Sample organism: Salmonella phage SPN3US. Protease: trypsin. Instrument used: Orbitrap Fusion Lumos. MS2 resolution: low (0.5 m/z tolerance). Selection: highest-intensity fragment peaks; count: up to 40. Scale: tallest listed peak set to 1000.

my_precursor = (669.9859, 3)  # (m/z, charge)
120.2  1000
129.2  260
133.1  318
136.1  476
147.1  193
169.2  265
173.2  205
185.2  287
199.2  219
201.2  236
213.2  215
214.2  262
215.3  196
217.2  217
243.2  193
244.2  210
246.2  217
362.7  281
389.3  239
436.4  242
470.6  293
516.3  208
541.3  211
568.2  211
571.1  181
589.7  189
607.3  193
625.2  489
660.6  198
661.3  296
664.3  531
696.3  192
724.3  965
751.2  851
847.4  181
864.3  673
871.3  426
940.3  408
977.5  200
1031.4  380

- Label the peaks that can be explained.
  - y1, 147.1
- y3, 389.3
- y5, 607.3
- y6, 664.3
- y7, 751.2
- y8, 864.3
- y9, 977.5
- b5, 568.2
- b6, 625.2
- b7, 724.3
- b7²⁺, 362.7
- b8, 871.3
- b8²⁺, 436.4
- b9, 1031.4
- b9²⁺, 516.3
- y8-NH3, 847.4
- a7, 696.3
- y1-H2O or y2-H2O²⁺, 129.2
- immonium F, 120.2

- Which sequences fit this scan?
  HADLMGVFC[Carbamidomethyl]ILSGSMNQK
ID confidence: 0.99
Next best: nothing close

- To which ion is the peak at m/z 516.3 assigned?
  Peak at m/z 516.3, assigned b9²⁺: the first 9 residues (HADLMGVFC), charge 2+.

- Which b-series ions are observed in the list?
  b5, b6, b7, b8 and b9.